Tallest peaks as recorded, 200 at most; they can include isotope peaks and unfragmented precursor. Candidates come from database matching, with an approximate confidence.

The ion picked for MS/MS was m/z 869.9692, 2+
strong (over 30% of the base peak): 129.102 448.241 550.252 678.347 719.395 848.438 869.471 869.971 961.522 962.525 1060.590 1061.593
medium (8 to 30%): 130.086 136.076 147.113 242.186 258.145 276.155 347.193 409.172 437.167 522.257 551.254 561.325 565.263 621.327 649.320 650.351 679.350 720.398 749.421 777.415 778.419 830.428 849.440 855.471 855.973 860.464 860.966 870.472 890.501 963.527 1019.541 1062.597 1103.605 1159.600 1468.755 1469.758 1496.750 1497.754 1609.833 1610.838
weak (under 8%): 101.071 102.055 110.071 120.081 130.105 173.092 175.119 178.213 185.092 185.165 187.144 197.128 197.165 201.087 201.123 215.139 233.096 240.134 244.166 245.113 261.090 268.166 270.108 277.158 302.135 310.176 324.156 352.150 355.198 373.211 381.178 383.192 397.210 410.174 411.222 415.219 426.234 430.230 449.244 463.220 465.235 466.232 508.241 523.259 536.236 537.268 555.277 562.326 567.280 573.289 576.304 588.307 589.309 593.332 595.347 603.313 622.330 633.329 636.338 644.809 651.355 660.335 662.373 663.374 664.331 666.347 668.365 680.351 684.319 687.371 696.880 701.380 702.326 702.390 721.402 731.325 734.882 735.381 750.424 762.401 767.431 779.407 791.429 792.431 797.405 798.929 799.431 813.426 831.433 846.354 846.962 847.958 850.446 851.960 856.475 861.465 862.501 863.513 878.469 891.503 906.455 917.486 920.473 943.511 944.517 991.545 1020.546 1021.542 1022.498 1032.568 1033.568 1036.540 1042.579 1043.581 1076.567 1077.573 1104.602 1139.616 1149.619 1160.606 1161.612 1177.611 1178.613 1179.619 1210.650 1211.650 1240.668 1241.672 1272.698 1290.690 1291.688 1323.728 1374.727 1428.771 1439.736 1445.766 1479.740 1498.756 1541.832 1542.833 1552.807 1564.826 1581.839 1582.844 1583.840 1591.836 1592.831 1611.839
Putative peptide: none found

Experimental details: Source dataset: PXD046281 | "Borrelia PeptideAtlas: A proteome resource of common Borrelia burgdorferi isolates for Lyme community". Derived from Borreliella burgdorferi. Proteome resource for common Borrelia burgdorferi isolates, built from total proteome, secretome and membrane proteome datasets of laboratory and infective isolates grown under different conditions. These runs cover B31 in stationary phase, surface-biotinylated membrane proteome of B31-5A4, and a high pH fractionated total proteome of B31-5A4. Sample details: run type: fraction series; strain: B31-5A4; extract: total proteome, high pH reversed-phase fractionation; fraction: fraction 2.